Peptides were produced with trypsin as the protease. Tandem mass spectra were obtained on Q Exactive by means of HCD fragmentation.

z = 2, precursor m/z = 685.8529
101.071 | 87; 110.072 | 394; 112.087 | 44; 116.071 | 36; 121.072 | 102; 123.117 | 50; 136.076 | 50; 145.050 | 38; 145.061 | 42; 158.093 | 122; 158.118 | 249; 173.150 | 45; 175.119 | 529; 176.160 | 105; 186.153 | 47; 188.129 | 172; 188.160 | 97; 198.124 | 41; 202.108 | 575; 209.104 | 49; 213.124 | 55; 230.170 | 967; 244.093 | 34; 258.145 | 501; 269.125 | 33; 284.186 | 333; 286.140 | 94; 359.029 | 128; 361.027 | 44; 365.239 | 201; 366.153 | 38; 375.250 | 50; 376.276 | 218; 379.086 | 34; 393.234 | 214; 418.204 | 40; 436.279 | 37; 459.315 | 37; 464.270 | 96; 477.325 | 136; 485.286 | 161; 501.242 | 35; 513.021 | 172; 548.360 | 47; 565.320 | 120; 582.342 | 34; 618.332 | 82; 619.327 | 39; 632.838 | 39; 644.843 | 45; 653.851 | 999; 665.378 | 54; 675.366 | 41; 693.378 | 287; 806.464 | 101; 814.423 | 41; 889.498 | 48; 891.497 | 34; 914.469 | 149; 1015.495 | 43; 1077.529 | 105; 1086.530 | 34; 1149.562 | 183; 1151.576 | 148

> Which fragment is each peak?
y1 175.119
y3 418.204
b1 393.234
b2 464.270
b3 565.320
b4 693.378
b5 806.464
y1-17 158.093
y4-64 501.242
y8-64 914.469
b4-18 675.366
b6-64 889.498
a1 365.239
a2 436.279
p-64(2+) 653.851
imm Q 101.071
imm R-17 112.087
imm Y 136.076
tag ion 230.170

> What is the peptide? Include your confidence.
1) [TMT6plex]-YATQLM[Oxidation]NER (firm)

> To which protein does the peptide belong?
Nebulin (Neb, G3UWS1), residues 185 to 193.

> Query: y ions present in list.
y1 and y3.